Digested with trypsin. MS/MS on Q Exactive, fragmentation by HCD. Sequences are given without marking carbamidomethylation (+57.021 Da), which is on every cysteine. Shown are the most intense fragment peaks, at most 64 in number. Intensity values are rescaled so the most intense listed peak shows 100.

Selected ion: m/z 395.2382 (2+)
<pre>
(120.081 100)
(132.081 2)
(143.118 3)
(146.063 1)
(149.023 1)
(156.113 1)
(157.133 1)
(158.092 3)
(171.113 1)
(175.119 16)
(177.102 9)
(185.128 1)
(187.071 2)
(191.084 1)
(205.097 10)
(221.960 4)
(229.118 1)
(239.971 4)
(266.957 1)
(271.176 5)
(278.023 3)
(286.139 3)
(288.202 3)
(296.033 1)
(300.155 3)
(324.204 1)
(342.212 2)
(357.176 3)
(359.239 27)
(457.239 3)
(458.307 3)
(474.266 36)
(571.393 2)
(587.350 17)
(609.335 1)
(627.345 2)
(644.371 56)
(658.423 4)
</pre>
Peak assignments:
175.119  y1
288.202  y2
458.307  y4
571.393  y5
658.423  y6
158.092  y1-NH3
271.176  y2-NH3
191.084  a2
Candidate: MSLGIIR
Assignment confidence: fairly confident
PTMs: none
Formula: C34H64N10O9S
Calculated mass: 788.4578 Da
Mass error: +5.1 ppm
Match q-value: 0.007
Neutral mass: 788.462 Da
Stretches of unproven order: G4-I5